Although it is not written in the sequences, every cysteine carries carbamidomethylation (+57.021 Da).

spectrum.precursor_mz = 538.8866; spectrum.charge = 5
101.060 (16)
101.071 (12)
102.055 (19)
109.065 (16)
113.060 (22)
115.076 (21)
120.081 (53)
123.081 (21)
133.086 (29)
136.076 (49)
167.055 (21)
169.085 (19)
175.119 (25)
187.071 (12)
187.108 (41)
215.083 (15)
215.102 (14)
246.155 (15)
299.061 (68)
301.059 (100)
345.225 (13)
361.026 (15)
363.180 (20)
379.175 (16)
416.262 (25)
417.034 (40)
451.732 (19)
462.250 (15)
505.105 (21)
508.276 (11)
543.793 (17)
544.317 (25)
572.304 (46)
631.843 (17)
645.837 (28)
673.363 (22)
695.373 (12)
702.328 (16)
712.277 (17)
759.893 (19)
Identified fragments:
mz,ion
175.119,y1
246.155,y2
345.225,y3
416.262,y4
544.317,y5
673.363,y6
451.732,b8(2+)
508.276,b9(2+)
543.793,b10(2+)
572.304,b11(2+)
645.837,b12(2+)
695.373,b13(2+)
759.893,b14(2+)
101.071,Imm-Q
102.055,Imm-E
120.081,Imm-F
Best candidate: HRN(deam)GVHTVLAGFVEVGETLEQAVAR (confidence 90%)
Modified residues: deamidation on N3
Molecular formula: C117H188N36O37
Calculated monoisotopic mass: 2689.3936 Da
Explained intensity: 36%
Backbone bonds with an ion: 13 of 24
Residues the ladder does not order: H1-V8, V15-L19

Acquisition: Protein digestion was performed with trypsin. These are HCD spectra acquired on Q Exactive HF.